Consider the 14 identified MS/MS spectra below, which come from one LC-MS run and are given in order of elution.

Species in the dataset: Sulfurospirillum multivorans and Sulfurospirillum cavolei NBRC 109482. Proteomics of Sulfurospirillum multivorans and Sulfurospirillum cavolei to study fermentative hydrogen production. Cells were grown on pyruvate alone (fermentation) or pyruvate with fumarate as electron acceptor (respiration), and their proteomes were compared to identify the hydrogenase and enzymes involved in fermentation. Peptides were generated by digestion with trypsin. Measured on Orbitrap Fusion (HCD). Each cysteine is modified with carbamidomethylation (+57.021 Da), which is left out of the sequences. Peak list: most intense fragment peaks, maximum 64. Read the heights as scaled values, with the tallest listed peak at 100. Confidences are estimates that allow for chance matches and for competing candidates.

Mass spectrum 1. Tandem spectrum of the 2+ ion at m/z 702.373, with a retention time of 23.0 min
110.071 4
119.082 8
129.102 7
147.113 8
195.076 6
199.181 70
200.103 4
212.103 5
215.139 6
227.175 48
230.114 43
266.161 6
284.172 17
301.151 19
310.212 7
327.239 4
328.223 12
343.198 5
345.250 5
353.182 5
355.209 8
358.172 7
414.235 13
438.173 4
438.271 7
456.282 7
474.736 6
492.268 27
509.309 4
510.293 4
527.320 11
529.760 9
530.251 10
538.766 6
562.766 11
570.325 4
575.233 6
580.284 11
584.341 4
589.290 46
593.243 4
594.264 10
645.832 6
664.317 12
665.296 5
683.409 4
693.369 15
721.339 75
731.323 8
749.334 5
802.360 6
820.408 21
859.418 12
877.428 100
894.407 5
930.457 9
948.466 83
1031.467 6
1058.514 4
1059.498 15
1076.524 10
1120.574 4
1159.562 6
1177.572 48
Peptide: LITQAGVGGDHAHK (prob. 0.99)
Cleavages seen: 12 of 13
Species: Sulfurospirillum multivorans
Peak assignments:
877.428	y9
948.466	y10
721.339	y7
199.181	a2
227.175	b2
1177.572	y12
589.290	y12 2+
230.114	internal TQ
492.268	y4
820.408	y8
301.151	internal TQA
284.172	y2
1059.498	y11-NH3
693.369	p-H2O 2+
414.235	internal ITQA
859.418	y9-H2O
664.317	y6
328.223	b3
580.284	y12-H2O 2+
527.320	b5
1076.524	y11
530.251	y11-NH3 2+
930.457	y10-H2O
529.760	y11-H2O 2+
147.113	y1
355.209	y3
456.282	b4
438.271	b4-H2O
129.102	y1-H2O
358.172	internal TQAG
310.212	b3-H2O
474.736	y10 2+
645.832	y13 2+
1159.562	y12-H2O
266.161	y2-H2O
538.766	y11 2+
215.139	internal IT
343.198	internal ITQ
212.103	internal TQ-H2O
1058.514	y11-H2O
584.341	b6
1120.574	b12
510.293	b5-NH3
200.103	internal QA
110.071	imm. H
683.409	b7
509.309	b5-H2O

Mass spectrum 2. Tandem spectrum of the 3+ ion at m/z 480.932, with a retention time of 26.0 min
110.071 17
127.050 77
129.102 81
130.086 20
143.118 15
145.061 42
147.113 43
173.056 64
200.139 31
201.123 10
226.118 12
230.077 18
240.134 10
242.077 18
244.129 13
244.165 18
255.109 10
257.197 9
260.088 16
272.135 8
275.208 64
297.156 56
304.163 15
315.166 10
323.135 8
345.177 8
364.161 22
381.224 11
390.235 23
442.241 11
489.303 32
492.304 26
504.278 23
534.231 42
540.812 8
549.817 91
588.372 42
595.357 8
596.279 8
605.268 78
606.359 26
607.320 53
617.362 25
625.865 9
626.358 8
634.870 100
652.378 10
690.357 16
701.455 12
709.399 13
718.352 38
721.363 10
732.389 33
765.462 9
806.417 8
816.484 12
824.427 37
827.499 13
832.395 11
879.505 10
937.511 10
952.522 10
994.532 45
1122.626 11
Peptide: GDGLDRPILNDKK (prob. 0.99)
Cleavages seen: 10 of 12
Species: Sulfurospirillum multivorans
Peak assignments:
634.870	y11 2+
549.817	y9 2+
129.102	y1-H2O
173.056	b2
275.208	y2
147.113	y1
145.061	a2
824.427	b8
606.359	y10 2+
492.304	y8 2+
617.362	y5
390.235	y3
504.278	y4
130.086	y1-NH3
230.077	b3
827.499	y7
244.129	y4-NH3 2+
442.241	internal GLDR
937.511	b9
625.865	y11-H2O 2+
257.197	y2-H2O
540.812	y9-H2O 2+
272.135	internal DR
596.279	b6-H2O
626.358	y11-NH3 2+
806.417	b8-H2O
Probably co-isolated: FRDDALNPEHPK (3+), giving y2 244.165, y3 381.224, b4 534.231, b5 605.268, y5 607.320, b6 718.352, y6 721.363, b7 832.395

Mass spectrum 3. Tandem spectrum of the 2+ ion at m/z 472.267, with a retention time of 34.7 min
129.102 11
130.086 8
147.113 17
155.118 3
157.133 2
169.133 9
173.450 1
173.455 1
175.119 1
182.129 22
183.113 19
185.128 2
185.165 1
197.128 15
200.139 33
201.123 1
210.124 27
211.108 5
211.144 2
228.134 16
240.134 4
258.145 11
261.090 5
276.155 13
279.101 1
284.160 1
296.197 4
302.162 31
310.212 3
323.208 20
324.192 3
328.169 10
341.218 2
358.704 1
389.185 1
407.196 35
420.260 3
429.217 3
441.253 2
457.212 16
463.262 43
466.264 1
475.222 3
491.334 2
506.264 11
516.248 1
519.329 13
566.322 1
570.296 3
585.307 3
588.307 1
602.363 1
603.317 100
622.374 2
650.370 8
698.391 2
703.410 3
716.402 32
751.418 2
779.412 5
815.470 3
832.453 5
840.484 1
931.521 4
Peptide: QVIPVMEK (prob. 0.99)
Cleavages seen: 7 of 7
Peak assignments:
603.317	y5
463.262	p-H2O 2+
407.196	y3
200.139	a2
716.402	y6
302.162	y5 2+
210.124	b2-H2O
323.208	b3-H2O
147.113	y1
457.212	internal PVME
228.134	b2
197.128	internal PV
276.155	y2
519.329	b5-H2O
258.145	y2-H2O
129.102	y1-H2O
506.264	y4
328.169	internal PVM
169.133	internal PV-CO
650.370	b6-H2O
130.086	y1-NH3
779.412	b7-H2O
261.090	internal ME
211.108	b2-NH3
585.307	y5-H2O
324.192	b3-NH3
815.470	y7
420.260	b4-H2O
310.212	internal VIP
341.218	b3
698.391	y6-H2O
211.144	internal IP
441.253	internal IPVM
389.185	y3-H2O
358.704	y6 2+

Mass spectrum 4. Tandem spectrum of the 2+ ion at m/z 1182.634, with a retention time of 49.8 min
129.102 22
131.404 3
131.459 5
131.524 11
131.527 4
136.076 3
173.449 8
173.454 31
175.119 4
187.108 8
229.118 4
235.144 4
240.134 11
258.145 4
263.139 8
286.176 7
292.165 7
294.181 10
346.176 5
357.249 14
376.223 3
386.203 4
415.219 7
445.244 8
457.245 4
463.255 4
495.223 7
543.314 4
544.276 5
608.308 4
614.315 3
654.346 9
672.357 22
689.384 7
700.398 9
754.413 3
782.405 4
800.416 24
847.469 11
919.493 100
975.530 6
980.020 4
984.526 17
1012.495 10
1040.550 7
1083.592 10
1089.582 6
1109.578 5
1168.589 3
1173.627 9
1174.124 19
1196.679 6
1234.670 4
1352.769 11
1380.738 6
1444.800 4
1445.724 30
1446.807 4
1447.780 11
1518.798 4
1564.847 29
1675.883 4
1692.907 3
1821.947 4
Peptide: SVVEKEQPDGVIVHFGGQTPLK (prob. 0.99)
Cleavages seen: 14 of 21
Species: Sulfurospirillum multivorans
Peak assignments:
1564.847	y15
800.416	b7
672.357	b6
129.102	y1-H2O
1174.124	p-NH3 2+
984.526	y9
357.249	y3
240.134	internal EK-H2O
1352.769	y13
847.469	y8
1012.495	b9
1083.592	y10
700.398	y7
1173.627	p-H2O 2+
654.346	b6-H2O
187.108	b2
286.176	b3
415.219	b4
975.530	y18 2+
1089.582	y20 2+
1380.738	b13
1196.679	y11
1109.578	b21 2+
543.314	b5
1675.883	y16-NH3
1821.947	y17
386.203	internal KEQ
229.118	internal VE
258.145	internal EK
782.405	b7-H2O
1168.589	b11
1692.907	y16

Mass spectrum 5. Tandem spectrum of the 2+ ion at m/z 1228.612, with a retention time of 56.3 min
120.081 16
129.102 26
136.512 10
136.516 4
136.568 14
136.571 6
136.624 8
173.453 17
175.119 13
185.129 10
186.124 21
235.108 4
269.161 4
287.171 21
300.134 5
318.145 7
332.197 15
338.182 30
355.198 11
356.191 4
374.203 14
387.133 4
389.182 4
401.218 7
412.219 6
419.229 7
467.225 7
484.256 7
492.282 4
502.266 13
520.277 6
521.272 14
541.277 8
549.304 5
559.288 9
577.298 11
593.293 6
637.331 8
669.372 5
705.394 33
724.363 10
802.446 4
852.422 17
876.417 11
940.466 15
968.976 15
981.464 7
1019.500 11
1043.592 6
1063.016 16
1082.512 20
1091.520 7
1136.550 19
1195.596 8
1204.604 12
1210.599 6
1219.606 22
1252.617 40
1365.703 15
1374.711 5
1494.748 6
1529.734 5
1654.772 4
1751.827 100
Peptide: LAFSTGKPCEIGLTEQSGLEYR (prob. 0.99)
Cleavages seen: 19 of 21
Species: Sulfurospirillum multivorans
Peak assignments:
1751.827	y15
1252.617	y11
705.394	b7
338.182	y2
1219.606	p-H2O 2+
186.124	internal GK
287.171	internal TGK
1082.512	y9
1136.550	y20 2+
852.422	y7
120.081	imm. F
1063.016	y19 2+
1365.703	y12
968.976	y17 2+
940.466	y16 2+
332.197	b3
374.203	internal STGK
502.266	b5-H2O
175.119	y1
1204.604	b11
876.417	y15 2+
1019.500	y18 2+
577.298	b6
185.129	b2
724.363	y6
559.288	b6-H2O
637.331	y5
1195.596	y10
467.225	y3
419.229	b4
981.464	y8
1091.520	b10
401.218	b4-H2O
520.277	b5
1494.748	y13
1374.711	b13
549.304	a6
387.133	internal PCE
492.282	a5
1654.772	y14
269.161	internal TGK-H2O
802.446	b8
235.108	internal FS

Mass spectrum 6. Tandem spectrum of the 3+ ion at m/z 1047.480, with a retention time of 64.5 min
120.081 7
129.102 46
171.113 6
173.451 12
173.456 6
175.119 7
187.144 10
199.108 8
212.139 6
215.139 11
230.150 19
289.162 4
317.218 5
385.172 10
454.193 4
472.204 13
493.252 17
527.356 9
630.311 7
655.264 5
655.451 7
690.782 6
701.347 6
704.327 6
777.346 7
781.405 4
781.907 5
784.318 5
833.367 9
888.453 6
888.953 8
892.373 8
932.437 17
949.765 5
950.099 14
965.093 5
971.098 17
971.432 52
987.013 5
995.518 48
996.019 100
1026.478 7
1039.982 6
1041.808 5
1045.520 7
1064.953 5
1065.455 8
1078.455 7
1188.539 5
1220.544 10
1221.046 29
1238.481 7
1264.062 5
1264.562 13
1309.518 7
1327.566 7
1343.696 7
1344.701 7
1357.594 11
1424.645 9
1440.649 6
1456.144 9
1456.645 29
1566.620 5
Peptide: TKPTGESPTLSGLFSAGEAACWDM[Oxidation]HGFNR (prob. 0.99)
Cleavages seen: 15 of 28
Species: Sulfurospirillum multivorans
Peak assignments:
971.432	y27 3+ isotope
1221.046	y22 2+ isotope
1456.645	y27 2+ isotope
230.150	b2
493.252	y4
971.098	y27 3+
1264.562	y23 2+ isotope
472.204	internal PTGES
1220.544	y22 2+
385.172	internal PTGE
1456.144	y27 2+
1065.455	y19 2+ isotope
892.373	y7
120.081	imm. F
777.346	y6
1238.481	y9
1078.455	y8
630.311	y5
1309.518	y10
175.119	y1
212.139	b2-H2O
690.782	y11 2+
701.347	b7
1064.953	y19 2+
655.264	y10 2+
1041.808	p-NH3 3+
1566.620	y13
1188.539	y22-CH4SO 2+
1264.062	y23 2+
289.162	y2

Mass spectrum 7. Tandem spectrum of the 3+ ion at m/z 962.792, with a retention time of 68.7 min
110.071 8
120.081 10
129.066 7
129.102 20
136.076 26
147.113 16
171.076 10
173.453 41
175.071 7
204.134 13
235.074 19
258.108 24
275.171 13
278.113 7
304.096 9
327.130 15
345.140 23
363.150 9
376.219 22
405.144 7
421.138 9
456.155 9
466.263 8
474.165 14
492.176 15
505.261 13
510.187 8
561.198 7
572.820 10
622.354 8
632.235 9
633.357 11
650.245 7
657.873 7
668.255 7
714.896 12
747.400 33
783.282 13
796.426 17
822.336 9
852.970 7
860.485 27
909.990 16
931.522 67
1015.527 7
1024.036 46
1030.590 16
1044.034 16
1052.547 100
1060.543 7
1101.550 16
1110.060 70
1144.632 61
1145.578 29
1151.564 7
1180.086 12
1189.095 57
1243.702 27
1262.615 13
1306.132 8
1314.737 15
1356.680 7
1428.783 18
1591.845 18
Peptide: SSTSM[Oxidation]SADGPMNLYNAVNVAINKETAGK (prob. 0.99)
Cleavages seen: 25 of 27
Species: Sulfurospirillum multivorans
Peak assignments:
1052.547	y20 2+
1110.060	y21 2+
931.522	y9
1144.632	y11
1189.095	y23 2+
1024.036	y19 2+
747.400	y7
1145.578	y22 2+
1243.702	y12
860.485	y8
136.076	imm. Y
258.108	b3-H2O
345.140	b4-H2O
376.219	y4
129.102	y1-H2O
235.074	internal SM[Oxidation]
1428.783	y14
1591.845	y15
796.426	y15 2+
909.990	y17 2+
1030.590	y10
1044.034	y20-NH3 2+
1101.550	y21-NH3 2+
147.113	y1
492.176	b5-H2O
1314.737	y13
505.261	y5
275.171	y3
1262.615	y24 2+
783.282	b8
204.134	y2
1180.086	y23-H2O 2+
714.896	y14 2+
633.357	y6
572.820	y11 2+
363.150	b4
421.138	internal M[Oxidation]SAD
1306.132	y25 2+
622.354	y12 2+
510.187	b5
466.263	y9 2+
129.066	internal AG
657.873	y13 2+
175.071	b2
650.245	b7-H2O
1015.527	y19-NH3 2+
852.970	y16 2+
668.255	b7
278.113	internal YN

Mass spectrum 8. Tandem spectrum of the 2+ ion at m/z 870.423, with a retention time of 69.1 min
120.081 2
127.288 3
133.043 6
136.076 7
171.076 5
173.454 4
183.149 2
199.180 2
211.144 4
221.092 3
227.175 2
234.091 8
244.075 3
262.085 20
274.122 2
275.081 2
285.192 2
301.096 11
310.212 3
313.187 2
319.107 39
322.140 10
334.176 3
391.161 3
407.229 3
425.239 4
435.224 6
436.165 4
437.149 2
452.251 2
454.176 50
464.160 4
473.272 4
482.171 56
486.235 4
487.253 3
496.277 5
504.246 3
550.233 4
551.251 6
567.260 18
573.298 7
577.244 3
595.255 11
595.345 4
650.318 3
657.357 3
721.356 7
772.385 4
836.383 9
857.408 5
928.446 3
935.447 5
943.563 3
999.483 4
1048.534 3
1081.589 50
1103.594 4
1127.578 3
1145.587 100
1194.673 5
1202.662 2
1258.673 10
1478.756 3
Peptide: CTGYIPLVDAVM[Oxidation]DAAK (prob. 0.99)
Cleavages seen: 10 of 15
Species: Sulfurospirillum multivorans
Peak assignments:
1145.587	y11
482.171	b4
454.176	a4
1081.589	y11-CH4SO
319.107	b3
262.085	b2
567.260	a5
595.255	b5
301.096	b3-H2O
1258.673	y12
322.140	internal TGY
836.383	y8
234.091	a2
721.356	y7
136.076	imm. Y
573.298	y11 2+
435.224	internal TGYI
133.043	a1
551.251	y5
935.447	y9
496.277	internal PLVDA
1194.673	y12-CH4SO
425.239	internal PLVD
595.345	internal PLVDAV
772.385	y8-CH4SO
211.144	internal IP
464.160	b4-H2O
1127.578	y11-H2O
1478.756	y14
1048.534	y10
657.357	y7-CH4SO
577.244	b5-H2O
244.075	b2-H2O
650.318	y6
334.176	internal GYI
487.253	y5-CH4SO
310.212	internal PLV
221.092	internal GY
183.149	internal IP-CO

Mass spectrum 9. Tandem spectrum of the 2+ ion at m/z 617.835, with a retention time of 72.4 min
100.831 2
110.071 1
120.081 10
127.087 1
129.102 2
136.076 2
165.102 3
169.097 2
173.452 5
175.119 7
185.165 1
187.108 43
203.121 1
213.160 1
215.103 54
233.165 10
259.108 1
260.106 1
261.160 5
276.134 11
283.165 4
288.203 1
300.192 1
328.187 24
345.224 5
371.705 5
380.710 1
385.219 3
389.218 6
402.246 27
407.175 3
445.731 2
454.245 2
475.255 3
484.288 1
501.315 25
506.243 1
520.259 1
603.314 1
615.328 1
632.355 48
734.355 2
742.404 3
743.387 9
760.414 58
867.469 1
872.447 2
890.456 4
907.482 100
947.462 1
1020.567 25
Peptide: DVIFQMVGGLR (prob. 0.99)
Cleavages seen: 9 of 10
Species: Sulfurospirillum multivorans
Peak assignments:
907.482	y8
760.414	y7
215.103	b2
632.355	y6
187.108	a2
402.246	y4
1020.567	y9
501.315	y5
328.187	b3
276.134	internal FQ
120.081	imm. F
233.165	internal IF-CO
743.387	y7-NH3
175.119	y1
389.218	internal IFQ
261.160	internal IF
345.224	y3
407.175	internal FQM
385.219	y4-NH3
475.255	b4
734.355	b6
454.245	y8 2+
445.731	y8-NH3 2+
603.314	b5
288.203	y2
185.165	internal VI-CO
213.160	internal VI
380.710	y7 2+
484.288	y5-NH3
506.243	internal FQMV
260.106	internal QM
615.328	y6-NH3
520.259	internal IFQM
300.192	a3
947.462	b9

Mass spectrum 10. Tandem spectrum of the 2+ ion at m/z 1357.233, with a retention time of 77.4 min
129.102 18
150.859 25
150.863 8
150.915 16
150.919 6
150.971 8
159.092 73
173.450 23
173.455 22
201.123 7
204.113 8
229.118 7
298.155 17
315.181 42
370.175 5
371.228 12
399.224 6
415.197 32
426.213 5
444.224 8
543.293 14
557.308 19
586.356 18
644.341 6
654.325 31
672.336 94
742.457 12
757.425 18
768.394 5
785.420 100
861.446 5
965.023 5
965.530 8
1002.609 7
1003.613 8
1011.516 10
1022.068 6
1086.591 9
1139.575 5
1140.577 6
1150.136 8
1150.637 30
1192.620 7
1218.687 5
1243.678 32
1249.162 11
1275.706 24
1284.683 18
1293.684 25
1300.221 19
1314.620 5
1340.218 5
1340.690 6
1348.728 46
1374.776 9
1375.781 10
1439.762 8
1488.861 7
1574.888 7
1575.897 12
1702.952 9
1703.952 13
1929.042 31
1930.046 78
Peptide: DIWKELPEGASLVGSEFIRPSALAK (prob. 0.99)
Cleavages seen: 13 of 24
Species: Sulfurospirillum multivorans
Peak assignments:
785.420	b6
672.336	b5
159.092	imm. W
1348.728	p-NH3 2+
315.181	internal WK
415.197	b3
654.325	b5-H2O
1929.042	y19
1275.706	y12
557.308	internal IWKE
129.102	y1-H2O
586.356	y6
757.425	a6
543.293	b4
1703.952	y17 isotope
1575.897	y15 isotope
742.457	y7
371.228	internal KEL
1375.781	y13 isotope
1011.516	b8
1702.952	y17
1374.776	y13
965.530	y19 2+ isotope
1150.136	y22 2+
444.224	internal WKE
1003.613	y9 isotope
1574.888	y15
229.118	b2
1002.609	y9
201.123	a2
644.341	a5
1140.577	b10 isotope
768.394	b6-NH3
1139.575	b10
965.023	y19 2+
1218.687	y11
426.213	internal WKE-H2O

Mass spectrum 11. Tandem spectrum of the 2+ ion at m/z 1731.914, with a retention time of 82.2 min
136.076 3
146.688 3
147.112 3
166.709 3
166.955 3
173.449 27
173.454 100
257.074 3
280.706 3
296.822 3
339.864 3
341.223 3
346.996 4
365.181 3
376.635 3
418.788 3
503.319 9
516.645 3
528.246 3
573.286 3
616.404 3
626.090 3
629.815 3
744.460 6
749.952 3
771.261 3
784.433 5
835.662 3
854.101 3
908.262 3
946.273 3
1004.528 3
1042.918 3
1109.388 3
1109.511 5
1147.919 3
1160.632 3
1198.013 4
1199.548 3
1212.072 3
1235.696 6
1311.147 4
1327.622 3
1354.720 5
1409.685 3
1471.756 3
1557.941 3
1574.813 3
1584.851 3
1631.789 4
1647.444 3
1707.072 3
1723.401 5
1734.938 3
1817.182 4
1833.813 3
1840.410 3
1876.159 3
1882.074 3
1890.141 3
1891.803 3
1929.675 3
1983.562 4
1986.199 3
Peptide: LQEVTGRPFVTAGDLVEATQDTGAYVQISGVLK (prob. 0.90)
Cleavages seen: 8 of 32
Peak assignments:
503.319	y5
1235.696	y12
744.460	y7
1723.401	p-NH3 2+
784.433	b7
136.076	imm. Y
616.404	y6
147.112	y1
1471.756	b14
1584.851	b15

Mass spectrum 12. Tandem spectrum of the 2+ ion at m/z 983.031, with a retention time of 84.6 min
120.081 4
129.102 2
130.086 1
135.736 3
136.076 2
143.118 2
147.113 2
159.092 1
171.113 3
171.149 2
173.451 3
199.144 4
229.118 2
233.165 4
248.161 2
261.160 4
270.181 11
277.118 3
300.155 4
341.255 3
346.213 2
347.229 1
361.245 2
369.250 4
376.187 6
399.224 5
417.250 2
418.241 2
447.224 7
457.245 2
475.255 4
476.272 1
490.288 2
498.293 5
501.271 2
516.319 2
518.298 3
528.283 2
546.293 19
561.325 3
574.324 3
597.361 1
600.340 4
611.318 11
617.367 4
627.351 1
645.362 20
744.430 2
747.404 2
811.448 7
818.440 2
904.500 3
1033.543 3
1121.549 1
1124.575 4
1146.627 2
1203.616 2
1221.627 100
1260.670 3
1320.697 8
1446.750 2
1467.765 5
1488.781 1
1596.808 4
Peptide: VVAVEFVPPTDFFVGVSR (prob. 0.99)
Cleavages seen: 9 of 17
Species: Sulfurospirillum multivorans
Peak assignments:
1221.627	y11
645.362	b6
270.181	b3
611.318	y11 2+
1320.697	y12
447.224	internal AVEF
811.448	y7
376.187	internal VEF
399.224	internal VAVE
1467.765	y13
498.293	b5
369.250	b4
1596.808	y14
475.255	internal VEFV
199.144	b2
617.367	a6
120.081	imm. F
1124.575	y10
300.155	internal AVE
171.113	internal VA
277.118	internal EF
341.255	a4
744.430	b7
1203.616	y11-H2O
229.118	internal VE
143.118	internal VA-CO
171.149	a2
418.241	y4
627.351	b6-H2O

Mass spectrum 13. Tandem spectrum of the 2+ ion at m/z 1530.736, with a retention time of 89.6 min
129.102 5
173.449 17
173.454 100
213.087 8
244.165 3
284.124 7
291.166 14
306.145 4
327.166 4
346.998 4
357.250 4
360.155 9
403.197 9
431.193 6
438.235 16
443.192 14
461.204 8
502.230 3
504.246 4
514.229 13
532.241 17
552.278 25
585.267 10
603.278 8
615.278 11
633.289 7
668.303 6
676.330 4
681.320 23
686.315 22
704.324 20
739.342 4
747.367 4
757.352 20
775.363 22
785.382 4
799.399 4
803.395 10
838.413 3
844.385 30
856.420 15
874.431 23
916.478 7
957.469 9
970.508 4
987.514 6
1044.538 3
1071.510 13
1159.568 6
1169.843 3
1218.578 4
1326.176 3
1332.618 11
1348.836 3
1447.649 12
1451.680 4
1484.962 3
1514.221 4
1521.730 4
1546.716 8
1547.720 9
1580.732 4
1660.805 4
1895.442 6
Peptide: APDFTATAVLGDNQIVDNFNLYENFGSK (prob. 0.99)
Cleavages seen: 21 of 27
Species: Sulfurospirillum multivorans
Peak assignments:
844.385	y7
552.278	y5
874.431	b9
681.320	y6
686.315	b7-H2O
775.363	b8
704.324	b7
757.352	b8-H2O
532.241	b5
438.235	y4
856.420	b9-H2O
291.166	y3
514.229	b5-H2O
1071.510	y9
1447.649	y12
1332.618	y11
585.267	b6-H2O
360.155	internal PDF
957.469	y8
403.197	a4
1547.720	y13 isotope
603.278	b6
461.204	internal PDFT
213.087	internal PD
1546.716	y13
284.124	b3
633.289	internal PDFTAT
987.514	b10
431.193	b4
1159.568	b12
129.102	y1-H2O
504.246	a5
1218.578	y10
747.367	a8
1521.730	p-H2O 2+
676.330	a7
1044.538	b11

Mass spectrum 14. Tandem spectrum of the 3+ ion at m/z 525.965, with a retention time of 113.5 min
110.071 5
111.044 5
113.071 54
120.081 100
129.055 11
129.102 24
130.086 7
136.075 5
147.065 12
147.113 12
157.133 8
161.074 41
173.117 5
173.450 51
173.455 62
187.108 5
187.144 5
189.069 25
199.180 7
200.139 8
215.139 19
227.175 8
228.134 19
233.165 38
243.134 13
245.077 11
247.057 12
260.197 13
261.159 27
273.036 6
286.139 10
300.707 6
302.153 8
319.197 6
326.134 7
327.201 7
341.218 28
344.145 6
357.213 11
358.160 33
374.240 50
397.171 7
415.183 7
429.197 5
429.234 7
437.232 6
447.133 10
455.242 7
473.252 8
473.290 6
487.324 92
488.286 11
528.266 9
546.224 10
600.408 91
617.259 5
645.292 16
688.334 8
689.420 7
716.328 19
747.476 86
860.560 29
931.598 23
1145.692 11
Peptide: GMLEDVALFIINLK (prob. 0.99)
Cleavages seen: 12 of 13
Peak assignments:
120.081	imm. F
487.324	y4
600.408	y5
747.476	y6
374.240	y3
161.074	a2
233.165	internal LF-CO
358.160	internal LED
860.560	y7
341.218	internal IIN
261.159	internal LF
189.069	b2
129.102	y1-H2O
931.598	y8
228.134	internal IN
215.139	internal LE-CO
716.328	b7
645.292	b6
243.134	internal LE
260.197	y2
147.113	y1
357.213	y3-NH3
1145.692	y10
488.286	internal FIIN
245.077	internal ED
546.224	b5
286.139	internal DVA
200.139	internal IN-CO
302.153	b3
688.334	a7
227.175	internal II
326.134	internal EDV-H2O
199.180	internal II-CO
415.183	internal EDVA
130.086	y1-NH3
344.145	internal EDV
300.707	y5 2+